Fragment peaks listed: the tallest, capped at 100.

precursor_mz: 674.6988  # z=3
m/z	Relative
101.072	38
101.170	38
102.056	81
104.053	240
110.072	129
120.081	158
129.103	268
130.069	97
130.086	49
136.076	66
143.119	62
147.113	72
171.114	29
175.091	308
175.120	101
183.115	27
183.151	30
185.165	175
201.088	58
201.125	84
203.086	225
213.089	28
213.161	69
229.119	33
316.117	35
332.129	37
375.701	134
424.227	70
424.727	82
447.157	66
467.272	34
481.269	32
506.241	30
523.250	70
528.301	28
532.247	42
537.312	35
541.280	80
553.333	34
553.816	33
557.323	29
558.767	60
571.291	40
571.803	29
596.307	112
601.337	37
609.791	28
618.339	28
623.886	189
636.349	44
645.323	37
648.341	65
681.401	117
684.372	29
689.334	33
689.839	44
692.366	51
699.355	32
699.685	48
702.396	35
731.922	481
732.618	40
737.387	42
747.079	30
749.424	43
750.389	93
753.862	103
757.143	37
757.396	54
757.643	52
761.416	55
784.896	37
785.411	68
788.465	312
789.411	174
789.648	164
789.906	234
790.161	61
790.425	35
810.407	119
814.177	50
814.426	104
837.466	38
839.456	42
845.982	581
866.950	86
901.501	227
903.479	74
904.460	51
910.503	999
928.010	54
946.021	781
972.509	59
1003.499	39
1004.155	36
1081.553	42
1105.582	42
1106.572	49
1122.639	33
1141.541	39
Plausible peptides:
- MAEDLTDYLRELGIKVR	99%
Theoretical neutral mass: 2021.0616 Da
From protein: UvrABC system protein B (uvrB, A0A1M6C369)
Protein positions: 460-476
Measured neutral mass: 2021.075 Da
Ion assignments: 910.50 (y15(2+)) | 946.02 (y16(2+)) | 845.98 (y14(2+)) | 731.92 (y12(2+)) | 788.47 (y13(2+)) | 175.09 (a2) | 104.05 (imm(M)) | 901.50 (y15-H2O(2+)) | 203.09 (b2) | 623.89 (y10(2+)) | 681.40 (y11(2+)) | 175.12 (y1) | 201.13 (int(DL-CO)) | 102.06 (imm(E)) | 136.08 (imm(Y)) | 447.16 (b4) | 143.12 (int(LG-CO)) | 201.09 (int(AE)) | 837.47 (y14-NH3(2+)) | 332.13 (b3) | 316.12 (int(AED)) | 229.12 (int(DL)) | 171.11 (int(LG))

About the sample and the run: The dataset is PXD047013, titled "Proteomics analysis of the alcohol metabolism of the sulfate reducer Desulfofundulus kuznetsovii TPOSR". The sample under study is from Desulfofundulus sp. TPOSR. Sample details: strain: TPOSR (DSM 110707); genome: GCF_011393055.1; material: cells; treatment: lactate (20 mM) as electron donor; time: mid-exponential phase. The digestion used trypsin. Recorded with HCD fragmentation (instrument: Orbitrap Exploris 480).